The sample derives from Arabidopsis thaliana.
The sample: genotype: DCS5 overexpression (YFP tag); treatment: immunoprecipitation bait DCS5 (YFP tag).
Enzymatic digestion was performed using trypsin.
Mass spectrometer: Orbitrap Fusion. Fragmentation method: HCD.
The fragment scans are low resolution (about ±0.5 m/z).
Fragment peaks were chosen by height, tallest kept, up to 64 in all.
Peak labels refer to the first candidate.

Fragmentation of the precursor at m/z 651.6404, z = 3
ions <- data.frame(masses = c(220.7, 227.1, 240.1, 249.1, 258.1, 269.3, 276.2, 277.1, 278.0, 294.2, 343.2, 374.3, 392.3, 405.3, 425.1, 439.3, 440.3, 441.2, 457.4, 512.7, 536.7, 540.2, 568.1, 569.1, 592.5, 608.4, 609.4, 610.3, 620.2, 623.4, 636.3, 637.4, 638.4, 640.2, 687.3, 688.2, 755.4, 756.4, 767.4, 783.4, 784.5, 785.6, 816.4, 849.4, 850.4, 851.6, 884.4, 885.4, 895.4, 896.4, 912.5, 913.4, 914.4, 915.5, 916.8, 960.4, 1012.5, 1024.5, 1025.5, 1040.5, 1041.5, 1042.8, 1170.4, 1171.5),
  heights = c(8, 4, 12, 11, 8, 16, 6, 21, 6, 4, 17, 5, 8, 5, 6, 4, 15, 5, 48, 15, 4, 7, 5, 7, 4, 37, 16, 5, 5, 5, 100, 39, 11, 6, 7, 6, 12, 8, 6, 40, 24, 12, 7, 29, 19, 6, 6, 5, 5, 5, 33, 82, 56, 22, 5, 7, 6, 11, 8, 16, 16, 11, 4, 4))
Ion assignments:
b5 2+	269.3
y2	276.2
b3	343.2
b7 2+	392.3
y3	439.3
b4	440.3
b4 13C	441.2
y4	540.2
a6	608.4
b6	636.3
b6 13C	637.4
y5	687.3
a7	755.4
b7	783.4
b7 13C	784.5
y6	816.4
b8	912.5
y7	913.4
y7 13C	914.4
y8-NH3	1024.5
y8-NH3 13C	1025.5
b9	1040.5
y9	1170.4
Suggested sequence: REGPPVFEQPEM[Oxidation]TYEK
Confidence: 0.99
Intensity explained: 58%
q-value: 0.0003
Specificity: one end was not made by the enzyme